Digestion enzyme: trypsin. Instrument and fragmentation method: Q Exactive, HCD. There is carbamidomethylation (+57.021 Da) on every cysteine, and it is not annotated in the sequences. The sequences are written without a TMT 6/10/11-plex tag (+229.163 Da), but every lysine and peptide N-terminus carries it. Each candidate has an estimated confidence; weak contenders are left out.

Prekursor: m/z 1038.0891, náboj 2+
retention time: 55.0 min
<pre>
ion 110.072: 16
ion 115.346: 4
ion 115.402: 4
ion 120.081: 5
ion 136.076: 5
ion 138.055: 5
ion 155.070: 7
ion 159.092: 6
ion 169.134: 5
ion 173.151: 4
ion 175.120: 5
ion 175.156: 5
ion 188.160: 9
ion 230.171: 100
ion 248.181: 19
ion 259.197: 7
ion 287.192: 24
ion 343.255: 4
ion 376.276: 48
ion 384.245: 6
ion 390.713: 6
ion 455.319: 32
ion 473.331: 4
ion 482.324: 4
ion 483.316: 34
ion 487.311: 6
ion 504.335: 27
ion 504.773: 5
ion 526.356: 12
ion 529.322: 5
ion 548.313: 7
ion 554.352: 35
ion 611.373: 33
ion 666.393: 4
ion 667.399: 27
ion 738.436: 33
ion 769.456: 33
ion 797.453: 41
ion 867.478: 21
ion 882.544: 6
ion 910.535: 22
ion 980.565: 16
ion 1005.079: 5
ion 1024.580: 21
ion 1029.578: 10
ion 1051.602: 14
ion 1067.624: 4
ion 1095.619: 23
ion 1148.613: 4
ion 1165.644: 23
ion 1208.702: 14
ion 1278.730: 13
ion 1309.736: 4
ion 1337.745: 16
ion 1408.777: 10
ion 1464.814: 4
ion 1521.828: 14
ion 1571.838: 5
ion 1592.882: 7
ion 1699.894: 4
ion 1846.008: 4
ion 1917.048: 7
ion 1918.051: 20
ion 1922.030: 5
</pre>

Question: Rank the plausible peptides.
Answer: GPVAGWINALEAYQK
Match probability: 0.99

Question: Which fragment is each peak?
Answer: 136.076 (imm. Y), 159.092 (imm. W), 230.171 (cleaved tag), 259.197 (a1), 287.192 (b1), 376.276 (y1), 384.245 (b2), 455.319 (a3), 483.316 (b3), 487.311 (y2-NH3), 504.335 (y2), 526.356 (a4), 554.352 (b4), 611.373 (b5), 667.399 (y3), 738.436 (y4), 769.456 (a6), 797.453 (b6), 867.478 (y5), 882.544 (a7), 910.535 (b7), 980.565 (y6), 1024.580 (b8), 1029.578 (precursor-NH3++), 1051.602 (y7), 1067.624 (a9), 1095.619 (b9), 1148.613 (y8-NH3), 1165.644 (y8), 1208.702 (b10), 1278.730 (y9), 1337.745 (b11), 1408.777 (b12), 1464.814 (y10), 1521.828 (y11), 1571.838 (b13), 1699.894 (b14)

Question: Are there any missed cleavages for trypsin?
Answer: It has none.